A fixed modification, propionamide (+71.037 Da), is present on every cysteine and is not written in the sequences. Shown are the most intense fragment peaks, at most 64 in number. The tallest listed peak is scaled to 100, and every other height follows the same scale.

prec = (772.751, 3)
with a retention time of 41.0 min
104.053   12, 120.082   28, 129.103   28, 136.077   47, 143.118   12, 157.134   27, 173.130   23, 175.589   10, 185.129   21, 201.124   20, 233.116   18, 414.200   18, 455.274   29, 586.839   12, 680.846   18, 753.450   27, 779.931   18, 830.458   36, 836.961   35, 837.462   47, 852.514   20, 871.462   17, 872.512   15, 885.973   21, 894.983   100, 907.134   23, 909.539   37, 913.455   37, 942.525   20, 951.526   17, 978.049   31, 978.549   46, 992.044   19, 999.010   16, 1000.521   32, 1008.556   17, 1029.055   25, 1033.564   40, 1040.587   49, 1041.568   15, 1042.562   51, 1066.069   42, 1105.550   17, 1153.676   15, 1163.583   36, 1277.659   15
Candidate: MRVPLGVVGMIYEARPNVTVD - very strong, 99%
PTMs: none
Molecular formula: C102H170N28O29S2
Bond coverage: 11 of 20
Protein match: Gamma-glutamyl phosphate reductase (proA, A0A1M6FHS5)
Neutral mass: 2315.231 Da
Peptide ends: one end was not made by the enzyme
Order not fixed by the main ion series: M1-V7, A14-R15, P16-N17, V20-D21
Peak annotations:
y2 +VD	233.12
y8	871.46
y9 +E	1000.52
y10 +Y	1163.58
b7	753.45
b8 +V	852.51
b9 +G	909.54
b9^2	455.27
b10 +M	1040.59
b11 +I	1153.68
b15^2	836.96
b17^2 +PN	942.53
b18^2 +V	992.04
b19^2 +T	1042.56
b19-18^2	1033.56
Imm-M	104.05
Imm-Y	136.08
b15^2 isotope	837.46

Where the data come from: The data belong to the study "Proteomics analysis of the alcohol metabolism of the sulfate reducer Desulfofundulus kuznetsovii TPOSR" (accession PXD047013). Source species: Desulfofundulus sp. TPOSR. Sample details: strain: TPOSR (DSM 110707); genome: GCF_011393055.1; material: cells; treatment: lactate (20 mM) as electron donor; time: mid-exponential phase. Protease for the digest: trypsin. The instrument in this experiment was Orbitrap Exploris 480; ions were fragmented by HCD.